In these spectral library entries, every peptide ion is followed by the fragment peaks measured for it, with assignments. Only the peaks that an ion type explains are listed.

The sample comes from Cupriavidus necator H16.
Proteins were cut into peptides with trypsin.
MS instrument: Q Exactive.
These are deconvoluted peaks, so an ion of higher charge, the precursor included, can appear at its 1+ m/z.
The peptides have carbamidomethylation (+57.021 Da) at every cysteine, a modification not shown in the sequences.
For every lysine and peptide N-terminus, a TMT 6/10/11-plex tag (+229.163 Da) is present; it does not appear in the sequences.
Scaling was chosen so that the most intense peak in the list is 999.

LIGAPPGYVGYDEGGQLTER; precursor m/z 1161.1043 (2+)
101.07	11	Q immonium
112.09	29	R-NH3 immonium
136.08	61	Y immonium
155.08	44	internal-PG
157.11	12	y1-H2O
158.09	27	y1-NH3
175.12	225	y1
221.09	13	internal-GY
226.12	12	internal-GAP
230.17	718	cleaved tag
231.10	17	internal-TE
243.11	28	internal-GGQ
245.08	15	internal-DE
252.14	30	internal-PPG
263.14	15	internal-YV
287.14	22	y2-NH3
304.16	25	y2
315.26	429	a1
318.15	65	internal-PGY
343.26	812	b1
372.15	13	internal-EGGQ
387.20	68	y3-H2O
388.18	27	y3-NH3
405.21	26	y3
415.20	77	internal-PPGY
417.21	13	internal-PGYV
428.35	127	a2
456.34	376	b2
485.37	13	a3
501.27	13	y4-NH3
513.36	902	b3
514.27	67	internal-PPGYV
518.30	21	y4
556.40	416	a4
571.29	18	internal-PPGYVG
584.40	913	b4
681.45	45	b5
703.37	21	y6
760.40	199	y7
835.53	20	b7
871.43	38	y8-H2O
889.44	444	y8
970.59	18	a8
971.60	19	a8 isotope
987.44	16	y9-NH3
998.59	68	b8
1004.47	66	y9
1097.66	38	b9
1154.68	10	b10
1167.53	49	y10
1224.55	210	y11
1323.62	99	y12
1432.77	32	b12
1486.68	34	y13
1543.70	127	y14
1640.76	247	y15
1719.80	97	y16-H2O
1737.81	999	y16
1808.84	40	y17
1865.87	232	y18
1978.95	104	y19
2321.20	665	precursor
Reliability: confident

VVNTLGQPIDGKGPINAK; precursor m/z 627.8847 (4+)
101.07	125	Q immonium
143.12	41	internal-LG-CO
155.08	38	internal-GP
158.09	24	internal-GQ-CO
171.11	27	internal-LG
183.15	269	internal-PI-CO
186.09	82	internal-GQ
187.15	30	internal-TL-CO
211.15	60	internal-PI
215.14	22	internal-TL
230.17	521	cleaved tag
301.25	101	a1
326.17	59	internal-PID
329.24	216	b1
376.28	278	y1
415.29	35	internal-GK
428.31	200	b2
447.31	145	y2
514.36	22	a3
530.32	39	internal-DGK
542.35	360	b3
561.36	218	y3
587.34	33	internal-DGKG
615.41	194	a4
625.39	263	b4-H2O
643.40	835	b4
674.44	33	y4
728.49	38	a5
738.47	58	b5-H2O
740.45	56	internal-PIDGK
756.48	175	b5
771.49	73	y5
797.47	76	internal-PIDGKG
813.50	186	b6
828.52	128	y6
913.57	53	a7
941.56	155	b7
1185.77	41	y7
1225.78	29	y8-NH3
1242.80	554	y8
1254.76	253	precursor^2
1340.80	34	y9-NH3
1357.82	435	y9
1470.91	163	y10
1549.94	61	y11-H2O
1567.96	999	y11
1678.01	46	y12-H2O
1678.99	31	y12-NH3
1736.02	52	y13-NH3
1753.04	67	y13
Reliability: confident

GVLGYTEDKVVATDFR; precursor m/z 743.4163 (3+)
102.06	28	E immonium
112.09	47	R-NH3 immonium
120.08	149	F immonium
136.08	113	Y immonium
143.12	37	internal-LG-CO
158.09	71	y1-NH3
171.11	28	internal-LG
175.12	251	y1
230.17	469	cleaved tag
287.19	76	b1
305.16	71	y2-NH3
322.19	999	y2
358.27	91	a2
386.26	140	b2
499.35	94	b3
556.37	67	b4
609.30	40	y5
691.44	27	a5
701.42	25	b5-H2O
719.43	43	b5
949.52	31	b7
1064.55	118	b8
1164.70	141	y8
1279.73	30	y9
1421.81	118	b9
1492.88	43	a10
1520.88	99	b10
1591.95	23	a11
1619.94	89	b11
1690.98	48	b12
1729.89	29	y13
1842.99	41	y14
1889.04	32	b14-H2O
1907.06	445	b14
2228.23	462	precursor
Reliability: confident

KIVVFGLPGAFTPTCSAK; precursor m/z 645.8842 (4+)
120.08	583	F immonium
133.04	37	C(cam) immonium
155.08	160	internal-PG
171.11	96	internal-GL
181.10	35	internal-TP-H2O
199.11	77	internal-TP
226.12	195	internal-PGA
230.17	270	cleaved tag
249.12	25	internal-FT
373.19	33	internal-PGAF
376.28	290	y1
447.32	180	y2
534.35	210	y3
587.43	61	b1
672.52	40	a2
694.38	208	y4
700.52	65	b2
771.59	37	a3
795.43	109	y5
799.59	179	b3
874.47	40	y6-H2O
892.48	371	y6
898.65	206	b4
993.53	40	y7
1017.73	28	a5
1045.72	165	b5
1102.74	976	b6
1187.83	193	a7
1215.83	999	b7
1369.90	379	b9
1412.95	35	a10
1440.94	181	b10
1588.02	20	b11
1781.97	43	y15
Reliability: confident